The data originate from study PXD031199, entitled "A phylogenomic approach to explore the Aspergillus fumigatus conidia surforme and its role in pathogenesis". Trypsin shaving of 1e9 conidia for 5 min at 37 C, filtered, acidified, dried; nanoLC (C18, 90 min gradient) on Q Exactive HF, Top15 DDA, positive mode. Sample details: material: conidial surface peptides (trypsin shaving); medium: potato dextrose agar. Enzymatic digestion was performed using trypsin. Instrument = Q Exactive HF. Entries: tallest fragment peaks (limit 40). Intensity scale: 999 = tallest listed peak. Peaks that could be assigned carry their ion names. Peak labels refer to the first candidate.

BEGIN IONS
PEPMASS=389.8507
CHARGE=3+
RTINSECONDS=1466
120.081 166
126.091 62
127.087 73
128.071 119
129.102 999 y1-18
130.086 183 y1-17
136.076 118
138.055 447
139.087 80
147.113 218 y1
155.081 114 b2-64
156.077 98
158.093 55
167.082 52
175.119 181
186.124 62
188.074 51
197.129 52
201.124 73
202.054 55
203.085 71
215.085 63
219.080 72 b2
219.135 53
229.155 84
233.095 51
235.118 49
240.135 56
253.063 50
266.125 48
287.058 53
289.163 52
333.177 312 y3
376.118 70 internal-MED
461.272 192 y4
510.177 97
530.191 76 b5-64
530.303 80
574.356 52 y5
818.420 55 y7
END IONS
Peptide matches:
  AM(+15.99)MEDLKGEK (75%)
  AMM(+15.99)EDLKGEK (25%)
The site of the modification is ambiguous.
Source protein: Hydrophobic surface binding protein A-domain-containing protein (ALT_0314, A0AAN6BRX2)
Neutral mass: 1166.530 Da